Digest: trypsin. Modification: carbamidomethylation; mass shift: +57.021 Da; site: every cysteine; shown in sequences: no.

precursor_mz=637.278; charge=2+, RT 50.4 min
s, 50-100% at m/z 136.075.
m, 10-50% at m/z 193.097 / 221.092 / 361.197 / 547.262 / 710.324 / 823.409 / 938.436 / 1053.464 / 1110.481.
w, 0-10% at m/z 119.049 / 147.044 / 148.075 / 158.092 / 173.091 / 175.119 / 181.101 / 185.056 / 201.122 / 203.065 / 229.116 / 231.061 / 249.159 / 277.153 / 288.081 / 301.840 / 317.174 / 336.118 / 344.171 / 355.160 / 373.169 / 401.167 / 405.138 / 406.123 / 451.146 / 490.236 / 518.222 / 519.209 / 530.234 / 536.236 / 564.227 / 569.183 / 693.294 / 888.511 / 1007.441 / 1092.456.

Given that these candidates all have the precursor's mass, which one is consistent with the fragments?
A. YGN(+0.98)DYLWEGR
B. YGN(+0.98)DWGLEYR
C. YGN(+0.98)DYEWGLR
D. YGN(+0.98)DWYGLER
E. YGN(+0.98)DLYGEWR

E: YGN(+0.98)DLYGEWR. The b and y ion matches total 9 for A, 8 for B, 8 for C, 8 for D and 13 for E.

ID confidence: very strong
Annotated peaks: 136.08: imm. Y, 710.32: y5, 1110.48: y9, 823.41: y6, 547.26: y4, 1053.46: y8, 361.20: y2, 938.44: y7, 221.09: b2, 193.10: a2, 451.15: b4, 175.12: y1, 288.08: int GN(+0.98)D, 536.24: a5, 203.07: int N(+0.98)D-28, 231.06: int N(+0.98)D, 249.16: int LY-28, 490.24: y3, 336.12: b3, 344.17: y2-17, 401.17: int GN(+0.98)DL, 530.23: y4-17, 693.29: y5-17, 277.15: int LY, 201.12: int DL-28, 229.12: int DL, 158.09: y1-17, 564.23: b5